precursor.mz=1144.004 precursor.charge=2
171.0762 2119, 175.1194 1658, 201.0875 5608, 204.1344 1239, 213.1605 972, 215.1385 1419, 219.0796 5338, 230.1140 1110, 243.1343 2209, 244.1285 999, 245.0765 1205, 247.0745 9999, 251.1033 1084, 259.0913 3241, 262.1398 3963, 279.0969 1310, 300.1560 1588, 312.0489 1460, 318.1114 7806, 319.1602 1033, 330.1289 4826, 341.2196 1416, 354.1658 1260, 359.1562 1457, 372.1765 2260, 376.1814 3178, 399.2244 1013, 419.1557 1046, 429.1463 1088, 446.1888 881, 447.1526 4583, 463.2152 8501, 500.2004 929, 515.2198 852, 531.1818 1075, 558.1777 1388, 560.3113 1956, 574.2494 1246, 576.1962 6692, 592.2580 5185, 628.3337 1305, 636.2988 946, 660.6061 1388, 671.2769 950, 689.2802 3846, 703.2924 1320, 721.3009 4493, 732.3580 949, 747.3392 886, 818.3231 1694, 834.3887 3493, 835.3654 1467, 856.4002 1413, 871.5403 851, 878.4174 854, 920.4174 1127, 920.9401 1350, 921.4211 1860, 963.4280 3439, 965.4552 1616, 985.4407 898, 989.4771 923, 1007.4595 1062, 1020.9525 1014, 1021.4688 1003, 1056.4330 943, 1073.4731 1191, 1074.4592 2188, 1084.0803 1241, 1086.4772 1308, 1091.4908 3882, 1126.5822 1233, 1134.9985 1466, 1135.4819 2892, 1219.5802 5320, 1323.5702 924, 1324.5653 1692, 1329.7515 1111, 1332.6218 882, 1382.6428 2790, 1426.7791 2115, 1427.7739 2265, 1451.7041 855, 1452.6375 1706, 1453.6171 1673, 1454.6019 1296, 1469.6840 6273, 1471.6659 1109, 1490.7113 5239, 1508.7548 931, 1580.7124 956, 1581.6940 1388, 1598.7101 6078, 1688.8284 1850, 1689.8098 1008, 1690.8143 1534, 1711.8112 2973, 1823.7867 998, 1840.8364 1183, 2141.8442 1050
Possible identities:
1. DMAEELESYKQELEESNDK (very high)
Elemental formula: C94H147N23O41S; Theoretical neutral mass: 2285.9846 Da; Bonds covered: 17 of 18; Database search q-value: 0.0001; Protein match: Non-muscle myosin heavy chain II (nmy-2, Q22869); Protein positions: 1153-1171; Species: Caenorhabditis elegans
Ions assigned:
* 262.1398 = y2
* 376.1814 = y3
* 463.2152 = y4
* 592.2580 = y5
* 721.3009 = y6
* 834.3887 = y7
* 963.4280 = y8
* 1091.4908 = y9
* 1219.5802 = y10
* 1382.6428 = y11
* 1469.6840 = y12
* 1598.7101 = y13
* 1711.8112 = y14
* 856.4002 = y14²⁺
* 1840.8364 = y15
* 920.9401 = y15²⁺
* 985.4407 = y16²⁺
* 1020.9525 = y17²⁺
* 1086.4772 = y18²⁺
* 247.0745 = b2
* 318.1114 = b3
* 447.1526 = b4
* 576.1962 = b5
* 689.2802 = b6
* 818.3231 = b7
* 1324.5653 = b11
* 1453.6171 = b12
* 244.1285 = y2-H2O
* 359.1562 = y3-NH3
* 446.1888 = y4-NH3
* 574.2494 = y5-H2O
* 703.2924 = y6-H2O
* 1073.4731 = y9-H2O
* 1074.4592 = y9-NH3
* 1452.6375 = y12-NH3
* 1580.7124 = y13-H2O
* 1581.6940 = y13-NH3
* 1823.7867 = y15-NH3
* 429.1463 = b4-H2O
* 558.1777 = b5-H2O
* 671.2769 = b6-H2O
* 219.0796 = a2
* 419.1557 = a4
* 1134.9985 = precursor-H2O²⁺
* 1135.4819 = precursor-NH3²⁺
* 201.0875 = AE internal
* 215.1385 = EL-CO internal
* 243.1343 = EL internal
* 251.1033 = SY internal
* 259.0913 = EE internal
* 330.1289 = AEE internal
* 354.1658 = EEL-H2O internal
* 372.1765 = EEL internal

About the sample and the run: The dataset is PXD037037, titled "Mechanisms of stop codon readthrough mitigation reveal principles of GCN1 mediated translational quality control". Species in the dataset: Caenorhabditis elegans and Homo sapiens. The sample was digested using trypsin. Fragment spectra were generated by HCD and measured on Q Exactive HF.